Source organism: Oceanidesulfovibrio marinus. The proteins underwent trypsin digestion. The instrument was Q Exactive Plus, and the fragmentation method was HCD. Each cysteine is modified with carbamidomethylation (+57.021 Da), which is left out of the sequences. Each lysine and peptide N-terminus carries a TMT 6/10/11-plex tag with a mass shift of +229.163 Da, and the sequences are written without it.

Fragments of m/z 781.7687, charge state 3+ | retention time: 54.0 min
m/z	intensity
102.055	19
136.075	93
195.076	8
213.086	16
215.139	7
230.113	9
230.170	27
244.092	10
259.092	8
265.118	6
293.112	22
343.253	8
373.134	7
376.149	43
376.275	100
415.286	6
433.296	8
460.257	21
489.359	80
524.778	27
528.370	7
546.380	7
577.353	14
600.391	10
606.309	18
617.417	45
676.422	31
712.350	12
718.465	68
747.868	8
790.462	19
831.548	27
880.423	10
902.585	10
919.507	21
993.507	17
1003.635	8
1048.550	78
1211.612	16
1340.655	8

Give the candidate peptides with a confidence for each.
ISFVNEEYETALTQLK
Confidence: 99%

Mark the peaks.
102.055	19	imm. E
136.075	93	imm. Y
195.076	8	unknown
213.086	16	unknown
215.139	7	int LT
230.113	9	int TQ
230.170	27	whole tag
244.092	10	int NE
259.092	8	int EE
265.118	6	int EY-28
293.112	22	int EY
343.253	8	b(1)
373.134	7	int NEE
376.149	43	unknown
376.275	100	y(1)
415.286	6	unknown
433.296	8	unknown
460.257	21	unknown
489.359	80	y(2)
524.778	27	unknown
528.370	7	unknown
546.380	7	unknown
577.353	14	b(3)
600.391	10	y(3)-17
606.309	18	unknown
617.417	45	y(3)
676.422	31	b(4)
712.350	12	unknown
718.465	68	y(4)
747.868	8	unknown
790.462	19	b(5)
831.548	27	y(5)
880.423	10	unknown
902.585	10	y(6)
919.507	21	b(6)
993.507	17	unknown
1003.635	8	y(7)
1048.550	78	b(7)
1211.612	16	b(8)
1340.655	8	b(9)

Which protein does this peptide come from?
Tetratricopeptide repeat protein (E8L03_17435, A0ABX6NIX5), residues 457 to 472; the same sequence is also encoded elsewhere (other genes: 1).

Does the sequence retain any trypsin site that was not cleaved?
Zero missed sites.